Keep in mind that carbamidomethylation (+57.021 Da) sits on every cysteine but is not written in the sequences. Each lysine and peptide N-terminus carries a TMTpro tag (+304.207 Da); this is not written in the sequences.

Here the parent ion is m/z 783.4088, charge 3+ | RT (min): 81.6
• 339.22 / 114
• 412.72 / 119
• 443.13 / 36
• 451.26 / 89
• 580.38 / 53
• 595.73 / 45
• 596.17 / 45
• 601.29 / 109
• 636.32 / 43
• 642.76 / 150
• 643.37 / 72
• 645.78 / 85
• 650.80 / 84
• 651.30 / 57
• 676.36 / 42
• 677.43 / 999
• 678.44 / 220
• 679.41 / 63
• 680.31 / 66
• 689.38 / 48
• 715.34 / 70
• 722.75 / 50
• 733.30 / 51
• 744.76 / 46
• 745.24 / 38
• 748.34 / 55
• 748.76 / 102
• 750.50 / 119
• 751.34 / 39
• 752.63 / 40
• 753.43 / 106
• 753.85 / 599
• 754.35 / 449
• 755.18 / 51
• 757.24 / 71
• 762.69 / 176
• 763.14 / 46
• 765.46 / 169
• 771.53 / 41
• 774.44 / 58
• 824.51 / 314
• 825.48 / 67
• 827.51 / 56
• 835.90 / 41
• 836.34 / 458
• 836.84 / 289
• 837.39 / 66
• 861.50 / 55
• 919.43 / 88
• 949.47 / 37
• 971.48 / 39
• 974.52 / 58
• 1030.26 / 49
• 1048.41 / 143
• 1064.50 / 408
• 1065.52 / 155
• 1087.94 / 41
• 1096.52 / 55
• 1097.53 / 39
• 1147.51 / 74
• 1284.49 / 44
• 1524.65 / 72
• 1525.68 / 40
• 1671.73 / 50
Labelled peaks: [(339.22, "y3^2+"), (412.72, "y4^2+"), (451.26, "y1"), (580.38, "y2"), (642.76, "y8^2+"), (645.78, "b9^2+"), (677.43, "y3"), (678.44, "y3 iso1"), (680.31, "b10-H2O^2+"), (689.38, "b10^2+"), (753.85, "b11-H2O^2+"), (762.69, "b11^2+"), (824.51, "y4"), (825.48, "y4 iso1"), (827.51, "b12-H2O^2+"), (836.34, "b12^2+"), (971.48, "y5"), (1064.50, "b7"), (1065.52, "b7 iso1"), (1524.65, "b11"), (1525.68, "b11 iso1"), (1671.73, "b12")]
Proposed peptide: ALCAQTDPESFFPEK [high, 99%]
Chemical formula: C93[13C]14H164N20[15N]4O32S | Monoisotopic mass: 2347.2015 Da | Mass error: +1.3 ppm | Matched intensity: 57% | Protein match: Transcriptional regulator WhiB (whiB, A0ABY3WVM3) | Residues: 23-37 | Organism: Streptomyces formicae | Residues whose order the peaks leave open: A1-D7, P8-E9

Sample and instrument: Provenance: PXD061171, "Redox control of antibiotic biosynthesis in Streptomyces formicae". The specimen is from Streptomyces formicae. Sample details: material: whole-cell biomass; medium: SFM agar; time: 5 days growth. Proteins were cut into peptides with trypsin. These are CID spectra acquired on Orbitrap Eclipse. The fragment scans are low resolution (about ±0.5 m/z).